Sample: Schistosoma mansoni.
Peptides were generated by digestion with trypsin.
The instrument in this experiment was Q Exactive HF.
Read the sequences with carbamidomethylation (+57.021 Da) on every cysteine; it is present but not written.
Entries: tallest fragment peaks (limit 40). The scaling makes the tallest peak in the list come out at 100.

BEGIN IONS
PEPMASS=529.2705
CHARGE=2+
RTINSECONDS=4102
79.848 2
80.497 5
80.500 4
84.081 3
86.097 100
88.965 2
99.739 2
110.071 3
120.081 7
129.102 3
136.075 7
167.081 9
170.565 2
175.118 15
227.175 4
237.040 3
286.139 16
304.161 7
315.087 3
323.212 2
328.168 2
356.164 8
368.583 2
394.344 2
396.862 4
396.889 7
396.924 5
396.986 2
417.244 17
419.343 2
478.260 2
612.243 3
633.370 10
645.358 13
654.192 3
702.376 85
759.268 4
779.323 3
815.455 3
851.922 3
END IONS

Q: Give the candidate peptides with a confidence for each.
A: [Gln->pyro-Glu]-QMIGDIIER
Match probability: 0.99

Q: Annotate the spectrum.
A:
m/z 86.097: imm. L/I
m/z 175.118: y_1
m/z 227.175: int II
m/z 286.139: int IGD
m/z 304.161: y_2
m/z 328.168: a_3
m/z 356.164: b_3
m/z 417.244: y_3
m/z 645.358: y_5
m/z 702.376: y_6
m/z 815.455: y_7

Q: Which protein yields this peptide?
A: Putative far upstream (Fuse) binding protein (G4VQS9), residues 158 to 166; it is shared, with other genes numbering 2.

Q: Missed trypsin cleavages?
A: No missed cleavages.

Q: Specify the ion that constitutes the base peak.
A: m/z 86.097, ion imm. L/I, the immonium ion of leucine or isoleucine.

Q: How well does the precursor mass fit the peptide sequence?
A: The calculated m/z is 529.2710, so the error is -0.9 ppm.